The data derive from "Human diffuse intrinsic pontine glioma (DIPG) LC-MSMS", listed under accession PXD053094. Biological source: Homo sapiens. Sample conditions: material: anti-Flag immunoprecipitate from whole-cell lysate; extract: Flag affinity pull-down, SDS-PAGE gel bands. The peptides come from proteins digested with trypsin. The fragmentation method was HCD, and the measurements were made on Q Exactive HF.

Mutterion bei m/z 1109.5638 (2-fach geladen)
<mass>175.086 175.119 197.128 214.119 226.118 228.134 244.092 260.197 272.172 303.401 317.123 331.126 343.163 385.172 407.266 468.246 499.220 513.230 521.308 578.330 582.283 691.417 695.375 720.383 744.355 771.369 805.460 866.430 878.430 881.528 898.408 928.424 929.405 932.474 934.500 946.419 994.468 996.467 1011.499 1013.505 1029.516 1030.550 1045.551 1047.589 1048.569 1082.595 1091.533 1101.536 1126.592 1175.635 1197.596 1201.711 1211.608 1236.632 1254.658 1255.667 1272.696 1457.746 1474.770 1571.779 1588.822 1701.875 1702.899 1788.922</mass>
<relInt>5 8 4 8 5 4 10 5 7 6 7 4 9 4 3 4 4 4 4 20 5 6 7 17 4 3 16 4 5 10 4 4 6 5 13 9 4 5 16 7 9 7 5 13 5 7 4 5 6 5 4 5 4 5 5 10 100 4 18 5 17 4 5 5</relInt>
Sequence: VNESSLNW(+15.99)PQLENIGNFIK [high, 90%]
Calculated monoisotopic mass: 2217.1066 Da | Precursor mass error: +2.9 ppm | Intensity explained: 64% | Cleavages seen: 16 of 18 | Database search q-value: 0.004 | Source protein: Calponin-3 (CNN3, Q15417)
Peaks accounted for: 214.119 [b2], 226.118 [PQ internal], 228.134 [LN internal], 244.092 [NE internal], 260.197 [y2], 317.123 [NW(+15.99) internal], 331.126 [NES internal], 343.163 [b3], 407.266 [y3], 468.246 [PQLE internal], 499.220 [b5-H2O], 521.308 [y4], 578.330 [y5], 691.417 [y6], 695.375 [PQLENI internal], 744.355 [b7], 805.460 [y7], 928.424 [b8-H2O], 929.405 [b8-NH3], 934.500 [y8], 946.419 [b8], 1030.550 [y9-NH3], 1047.589 [y9], 1175.635 [y10], 1255.667 [y11-NH3], 1272.696 [y11], 1457.746 [y12-NH3], 1474.770 [y12], 1571.779 [y13-NH3], 1588.822 [y13], 1701.875 [y14], 1788.922 [y15]